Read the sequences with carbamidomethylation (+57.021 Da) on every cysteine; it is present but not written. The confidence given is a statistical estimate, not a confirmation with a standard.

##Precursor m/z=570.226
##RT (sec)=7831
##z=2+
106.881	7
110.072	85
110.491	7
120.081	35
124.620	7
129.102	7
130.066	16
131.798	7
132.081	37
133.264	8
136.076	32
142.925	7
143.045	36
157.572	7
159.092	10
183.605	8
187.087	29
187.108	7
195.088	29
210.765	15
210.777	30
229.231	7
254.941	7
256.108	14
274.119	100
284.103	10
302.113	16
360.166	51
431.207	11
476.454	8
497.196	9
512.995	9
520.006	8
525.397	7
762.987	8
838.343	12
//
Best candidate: DWEDYAHGF
Conf.: 35%
Not ruled out: something else - 65%
Measured neutral mass: 1138.437 Da
Peak annotations:
110.07,immonium H
120.08,immonium F
136.08,immonium Y
159.09,immonium W
195.09,int(HG)
274.12,a2
284.10,b2-H2O
302.11,b2
360.17,y3
431.21,y4
838.34,y7

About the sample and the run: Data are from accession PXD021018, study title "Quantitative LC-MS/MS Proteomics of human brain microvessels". The analysed material came from Homo sapiens. Sample details: material: brain microvessels; extract: tryptic peptides (FASP). Enzyme used for proteolysis: trypsin. Note that the data were acquired on Q Exactive HF with HCD fragmentation.